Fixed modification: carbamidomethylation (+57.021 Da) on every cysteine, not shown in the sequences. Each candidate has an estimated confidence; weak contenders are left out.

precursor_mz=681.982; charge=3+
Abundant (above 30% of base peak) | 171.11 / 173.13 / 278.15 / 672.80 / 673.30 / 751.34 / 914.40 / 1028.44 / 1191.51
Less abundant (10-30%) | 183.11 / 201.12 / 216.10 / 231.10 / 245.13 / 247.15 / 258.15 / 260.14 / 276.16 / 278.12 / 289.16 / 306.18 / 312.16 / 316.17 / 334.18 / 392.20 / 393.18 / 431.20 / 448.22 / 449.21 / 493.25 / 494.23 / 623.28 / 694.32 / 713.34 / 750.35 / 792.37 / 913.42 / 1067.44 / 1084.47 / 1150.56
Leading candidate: VTEMSAGSMSSSNKELEEK
Reliability: very likely, 90%
Backbone bonds with an ion: 5 of 18
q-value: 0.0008
Taxon: Bombyx mori
Specificity: one end was not made by the enzyme
Order not fixed by the main ion series: V1-T2, E3-M4, S5-A6, G7-M9, S10-E17, E18-K19
Peaks accounted for: 173.13 is a2, 183.11 is b2-18, 201.12 is b2, 258.15 is y2-18, 276.16 is y2, 312.16 is b3-18, 713.34 is y13^2, 792.37 is y15^2, 1150.56 is y10

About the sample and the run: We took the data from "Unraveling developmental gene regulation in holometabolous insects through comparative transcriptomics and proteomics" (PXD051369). Derived from Bombyx mori. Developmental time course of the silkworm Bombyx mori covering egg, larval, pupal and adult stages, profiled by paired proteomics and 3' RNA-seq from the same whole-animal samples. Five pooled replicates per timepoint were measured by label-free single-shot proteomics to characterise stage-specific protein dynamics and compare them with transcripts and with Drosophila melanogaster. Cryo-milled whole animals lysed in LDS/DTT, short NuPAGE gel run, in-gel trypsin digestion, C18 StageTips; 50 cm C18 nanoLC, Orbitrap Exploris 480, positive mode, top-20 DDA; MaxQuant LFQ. Sample conditions: material: whole animal; time: egg, freshly laid (white); stage: egg. Enzyme: trypsin. Instrument used: Orbitrap Exploris 480. Fragmentation used: HCD.